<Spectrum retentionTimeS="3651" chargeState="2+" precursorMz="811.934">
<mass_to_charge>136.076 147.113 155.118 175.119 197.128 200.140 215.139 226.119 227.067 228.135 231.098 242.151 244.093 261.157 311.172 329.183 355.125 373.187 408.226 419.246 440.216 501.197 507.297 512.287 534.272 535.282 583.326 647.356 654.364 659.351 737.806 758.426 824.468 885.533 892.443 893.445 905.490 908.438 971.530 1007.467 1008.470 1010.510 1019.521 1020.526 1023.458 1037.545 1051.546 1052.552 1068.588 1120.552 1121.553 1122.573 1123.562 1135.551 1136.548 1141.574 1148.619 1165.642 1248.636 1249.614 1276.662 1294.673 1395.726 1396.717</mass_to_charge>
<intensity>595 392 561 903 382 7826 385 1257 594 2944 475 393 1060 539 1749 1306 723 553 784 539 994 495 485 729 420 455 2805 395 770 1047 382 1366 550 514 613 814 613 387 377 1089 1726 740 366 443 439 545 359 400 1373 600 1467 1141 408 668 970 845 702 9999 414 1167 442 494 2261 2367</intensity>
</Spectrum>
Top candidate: [Carbamidomethyl]-GITEPPFGIFVFNK (prob. 0.70)
Peak labels: 147.113 is y1 | 261.157 is y2 | 408.226 is y3 | 507.297 is y4 | 654.364 is y5 | 824.468 is y7 | 971.530 is y8 | 1068.588 is y9 | 1165.642 is y10 | 583.326 is y10²⁺ | 1294.673 is y11 | 1395.726 is y12 | 228.135 is b2 | 329.183 is b3 | 1051.546 is y9-NH3 | 1148.619 is y10-NH3 | 1276.662 is y11-H2O | 311.172 is b3-H2O | 440.216 is b4-H2O | 200.140 is a2 | 197.128 is IT-H2O internal | 215.139 is IT internal | 231.098 is TE internal | 512.287 is PPFGI internal | 1052.552 is y9-NH3 13C | 1396.717 is y12 13C

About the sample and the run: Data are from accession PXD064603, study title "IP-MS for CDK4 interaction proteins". Biological source: Homo sapiens. Sample conditions: strain: HEK-293T; material: cells; genotype: Flag-CDK4 overexpression; treatment: anti-Flag immunoprecipitation; time: 48 h after transfection; extract: Flag M2-agarose pull-down, SDS-PAGE. Proteolysis was carried out with trypsin. Instrument = Orbitrap Fusion Lumos; fragmentation = HCD.